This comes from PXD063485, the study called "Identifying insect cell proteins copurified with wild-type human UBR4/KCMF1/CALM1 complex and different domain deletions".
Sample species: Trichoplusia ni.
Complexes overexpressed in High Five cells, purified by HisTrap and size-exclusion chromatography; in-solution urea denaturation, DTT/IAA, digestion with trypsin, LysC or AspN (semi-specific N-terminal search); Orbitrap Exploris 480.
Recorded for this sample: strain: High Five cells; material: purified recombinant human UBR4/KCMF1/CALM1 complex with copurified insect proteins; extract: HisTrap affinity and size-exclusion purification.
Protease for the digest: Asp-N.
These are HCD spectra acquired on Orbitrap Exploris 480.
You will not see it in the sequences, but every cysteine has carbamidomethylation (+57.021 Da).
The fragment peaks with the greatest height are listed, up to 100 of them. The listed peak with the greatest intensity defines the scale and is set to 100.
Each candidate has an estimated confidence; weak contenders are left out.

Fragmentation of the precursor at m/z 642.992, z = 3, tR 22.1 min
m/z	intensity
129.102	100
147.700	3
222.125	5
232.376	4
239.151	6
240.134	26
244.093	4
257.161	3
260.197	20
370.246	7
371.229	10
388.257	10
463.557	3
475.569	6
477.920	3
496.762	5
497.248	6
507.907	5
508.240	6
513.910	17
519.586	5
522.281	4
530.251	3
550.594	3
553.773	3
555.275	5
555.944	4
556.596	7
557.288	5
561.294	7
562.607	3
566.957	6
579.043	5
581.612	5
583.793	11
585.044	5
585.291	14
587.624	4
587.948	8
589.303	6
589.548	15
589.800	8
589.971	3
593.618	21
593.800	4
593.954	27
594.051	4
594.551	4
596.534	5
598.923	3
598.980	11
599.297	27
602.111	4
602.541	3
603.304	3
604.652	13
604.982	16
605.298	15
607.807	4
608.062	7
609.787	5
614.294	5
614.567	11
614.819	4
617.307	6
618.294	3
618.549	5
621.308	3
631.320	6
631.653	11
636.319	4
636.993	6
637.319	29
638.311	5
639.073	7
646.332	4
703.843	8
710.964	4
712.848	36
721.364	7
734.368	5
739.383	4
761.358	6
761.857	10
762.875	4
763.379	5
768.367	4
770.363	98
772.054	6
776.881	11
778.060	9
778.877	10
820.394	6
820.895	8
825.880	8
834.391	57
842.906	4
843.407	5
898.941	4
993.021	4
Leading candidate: DIRHDRAEKESSDQKL
Conf.: fairly confident, 90%
Modified residues: none
Chemical formula: C78H131N27O30
Bond coverage: 8 of 15
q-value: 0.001
Source protein: Uncharacterized protein LOC113496134 (LOC113496134, A0A7E5VRY9)
Residues: 914-929
Species: Trichoplusia ni
Measured neutral mass: 1925.954 Da
Order taken from the database: R3-H4, D5-E8, E10-S12, K15-L16
Annotation: y2 +KL 260.20, y3 +Q 388.26, y14+++ 566.96, y15+++ +I 604.65, b4 522.28, b8++ 497.25, b9++ +K 561.29, b12++ +ESS 712.85, b13++ +D 770.36, b14++ +Q 834.39, y3-H2O 370.25, y3-NH3 371.23, y13-H2O++ 762.88, b10-NH3++ 617.31, b12-H2O++ 703.84, b13-H2O++ 761.36, b13-NH3++ 761.86, b14-NH3++ 825.88, precursor-H2O+++ 636.99, precursor-NH3+++ 637.32, y15+++ 13C 604.98, y13-H2O++ 13C 763.38